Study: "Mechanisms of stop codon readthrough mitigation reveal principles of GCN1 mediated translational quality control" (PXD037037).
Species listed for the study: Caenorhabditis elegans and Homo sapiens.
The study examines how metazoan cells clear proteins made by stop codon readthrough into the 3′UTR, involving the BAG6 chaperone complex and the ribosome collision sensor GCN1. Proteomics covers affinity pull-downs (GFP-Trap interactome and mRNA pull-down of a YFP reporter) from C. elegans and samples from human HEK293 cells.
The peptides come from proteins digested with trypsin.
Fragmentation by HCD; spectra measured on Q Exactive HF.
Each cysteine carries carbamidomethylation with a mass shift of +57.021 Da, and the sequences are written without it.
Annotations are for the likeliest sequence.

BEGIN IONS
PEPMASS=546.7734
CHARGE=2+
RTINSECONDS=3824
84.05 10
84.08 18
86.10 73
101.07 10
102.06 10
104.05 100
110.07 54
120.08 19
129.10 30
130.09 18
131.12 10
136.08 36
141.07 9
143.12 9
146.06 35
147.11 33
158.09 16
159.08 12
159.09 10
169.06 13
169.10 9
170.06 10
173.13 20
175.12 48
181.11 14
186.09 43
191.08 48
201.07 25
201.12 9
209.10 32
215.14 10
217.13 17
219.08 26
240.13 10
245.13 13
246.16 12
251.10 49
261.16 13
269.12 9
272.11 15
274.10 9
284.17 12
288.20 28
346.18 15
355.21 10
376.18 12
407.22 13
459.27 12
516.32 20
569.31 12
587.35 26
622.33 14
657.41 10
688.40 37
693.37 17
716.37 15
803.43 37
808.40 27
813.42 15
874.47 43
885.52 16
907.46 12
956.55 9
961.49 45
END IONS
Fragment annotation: 175.12 -> y1+ | 288.20 -> y2+ | 516.32 -> y4+ | 587.35 -> y5+ | 688.40 -> y6+ | 803.43 -> y7+ | 874.47 -> y8+ | 961.49 -> y9+ | 219.08 -> b2+ | 158.09 -> y1-NH3+ | 201.07 -> b2-H2O+ | 272.11 -> b3-H2O+ | 191.08 -> a2+ | 141.07 -> internal SA-H2O | 159.08 -> internal SA | 274.10 -> internal SAD | 84.05 -> imm E-H2O | 86.10 -> imm L/I | 102.06 -> imm E | 104.05 -> imm M
Best match: MSADTAVELR (confidence 0.99)
Modified residues: none
Precursor mass error: +3.8 ppm
Explained intensity: 45%
Cleavages seen: 8 of 9
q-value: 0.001
Stretches of unproven order: V7-E8
Likely co-fragmented peptide: ANVDAYLGGGR, 2+, precursor 546.78. Ions: 186.09 -> b2+ | 346.18 -> y4+ | 459.27 -> y5+ | 622.33 -> y6+ | 693.37 -> y7+ | 808.40 -> y8+ | 907.46 -> y9+